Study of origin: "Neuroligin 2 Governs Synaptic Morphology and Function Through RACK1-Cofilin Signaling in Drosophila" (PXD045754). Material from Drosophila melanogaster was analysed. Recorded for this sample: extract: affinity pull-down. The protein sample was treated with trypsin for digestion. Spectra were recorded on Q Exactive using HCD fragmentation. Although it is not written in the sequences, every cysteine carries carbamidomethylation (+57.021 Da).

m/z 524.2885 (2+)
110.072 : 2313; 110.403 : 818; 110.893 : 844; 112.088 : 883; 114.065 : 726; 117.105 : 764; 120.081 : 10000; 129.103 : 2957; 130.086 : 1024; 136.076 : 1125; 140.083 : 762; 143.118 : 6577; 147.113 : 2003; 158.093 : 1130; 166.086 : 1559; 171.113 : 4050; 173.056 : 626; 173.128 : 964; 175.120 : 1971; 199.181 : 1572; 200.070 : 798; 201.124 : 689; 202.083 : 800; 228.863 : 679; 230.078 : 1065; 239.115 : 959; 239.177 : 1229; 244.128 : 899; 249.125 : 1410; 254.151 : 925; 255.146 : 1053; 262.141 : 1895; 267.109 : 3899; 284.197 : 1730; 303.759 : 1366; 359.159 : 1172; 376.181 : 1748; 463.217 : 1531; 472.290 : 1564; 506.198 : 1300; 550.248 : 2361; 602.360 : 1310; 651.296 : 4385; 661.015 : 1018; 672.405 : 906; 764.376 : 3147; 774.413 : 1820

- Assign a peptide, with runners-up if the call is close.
  GLILTSSNDK
Probability correct: 0.99

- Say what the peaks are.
  y(1)-H2O 129.103
y(1)-NH3 130.086
a(2) 143.118
y(1) 147.113
b(2) 171.113
internal-SN 202.083
internal-ND 230.078
y(2)-H2O 244.128
y(2) 262.141
b(3) 284.197
y(3)-NH3 359.159
y(3) 376.181
y(4) 463.217
y(5) 550.248
y(6) 651.296
y(7) 764.376

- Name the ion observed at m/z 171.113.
  m/z 171.113: b(2), the first 2 residues (GL), charge 1+.

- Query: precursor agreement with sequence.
  The m/z should be 524.2877 in theory, so the error is +1.6 ppm.

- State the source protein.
  Enoyl-CoA delta isomerase 1, mitochondrial (CG4592, Q6NN20), residues 80 to 89 (not unique: other genes encoding it, 1).

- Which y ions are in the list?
  y1, y2, y3, y4, y5, y6 and y7.